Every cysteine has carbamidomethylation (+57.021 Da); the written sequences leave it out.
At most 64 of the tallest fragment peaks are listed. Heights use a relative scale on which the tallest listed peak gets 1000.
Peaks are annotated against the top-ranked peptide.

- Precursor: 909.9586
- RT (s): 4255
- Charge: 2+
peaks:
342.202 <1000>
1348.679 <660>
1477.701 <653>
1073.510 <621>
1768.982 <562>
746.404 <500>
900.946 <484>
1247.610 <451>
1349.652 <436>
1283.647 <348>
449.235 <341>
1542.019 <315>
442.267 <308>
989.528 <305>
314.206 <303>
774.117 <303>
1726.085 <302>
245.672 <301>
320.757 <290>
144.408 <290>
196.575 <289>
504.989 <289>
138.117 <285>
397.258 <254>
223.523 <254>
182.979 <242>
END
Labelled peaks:
449.235 → y5
746.404 → y8 +PIS
989.528 → y10 +SR
1247.610 → y12 +EE
1348.679 → y13 +T
1477.701 → y14 +E
342.202 → b3 +(+27.99)-SLL
1073.510 → b9
1283.647 → b11 +PI
314.206 → a3
900.946 → prec-H2O(2+)
Possible peptides:
* (+27.99)-SLLETEESRPISTGGSK (low)

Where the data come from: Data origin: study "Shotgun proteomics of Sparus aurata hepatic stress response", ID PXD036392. The sample was prepared from Sparus aurata. Experimental condition: material: liver; trial: overcrowding; time: 54 days. Protein cleavage by trypsin. MS instrument: Q Exactive.